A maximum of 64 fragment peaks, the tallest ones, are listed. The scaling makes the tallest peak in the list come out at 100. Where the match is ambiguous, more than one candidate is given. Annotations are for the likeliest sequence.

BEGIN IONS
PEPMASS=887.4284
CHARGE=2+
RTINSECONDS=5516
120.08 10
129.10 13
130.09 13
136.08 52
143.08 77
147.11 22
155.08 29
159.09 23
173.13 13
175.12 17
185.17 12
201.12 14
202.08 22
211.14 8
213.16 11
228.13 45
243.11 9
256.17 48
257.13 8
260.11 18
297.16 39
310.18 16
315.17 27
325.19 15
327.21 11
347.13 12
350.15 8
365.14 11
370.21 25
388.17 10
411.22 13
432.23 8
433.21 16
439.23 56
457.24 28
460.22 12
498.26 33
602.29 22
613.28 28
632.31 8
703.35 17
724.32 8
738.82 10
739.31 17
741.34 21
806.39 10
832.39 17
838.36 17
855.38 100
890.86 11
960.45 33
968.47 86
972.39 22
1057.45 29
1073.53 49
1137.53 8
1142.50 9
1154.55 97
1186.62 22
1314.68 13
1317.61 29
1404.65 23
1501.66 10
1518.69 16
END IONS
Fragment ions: 147.11 is y1+ +K, 310.18 is y2+ +Y, 411.22 is y3+ +T, 498.26 is y4+ +S, 613.28 is y5+ +D, 741.34 is y6+ +Q, 855.38 is y7+ +N, 968.47 is y8+ +I, 1154.55 is y9+ +W, 1317.61 is y10+ +Y, 1404.65 is y11+ +S, 1518.69 is y12+ +N, 143.08 is b1+ +[+43.0058]-V, 256.17 is b2+ +L, 370.21 is b3+ +N, 457.24 is b4+ +S, 806.39 is b6+ +YW, 129.10 is y1-H2O+, 130.09 is y1-NH3+, 724.32 is y6-NH3+, 838.36 is y7-NH3+, 1501.66 is y12-NH3+, 439.23 is b4-H2O+, 602.29 is b5-H2O+, 202.08 is NS internal, 228.13 is LN internal, 243.11 is NQ internal, 297.16 is LNS-H2O internal, 315.17 is LNS internal, 347.13 is NSY-H2O internal, 350.15 is YW internal, 365.14 is NSY internal, 136.08 is Imm-Y, 159.09 is Imm-W
Peptide call: [+43.0058]-VLNSYWINQDSTYK (prob. 90%)
Mods: carbamylation on the N-terminus | Elemental formula: C80H116N20O26 | Precursor mass error: +3.0 ppm | Share of listed intensity explained: 69% | Backbone bonds with an ion: 13 of 13 | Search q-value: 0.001 | Measured neutral mass: 1772.842 Da

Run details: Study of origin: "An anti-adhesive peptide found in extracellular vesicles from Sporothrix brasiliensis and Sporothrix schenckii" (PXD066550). The biological material was derived from Sporothrix sp. For digestion, trypsin was used. Recorded with HCD fragmentation (instrument: Orbitrap Exploris 480).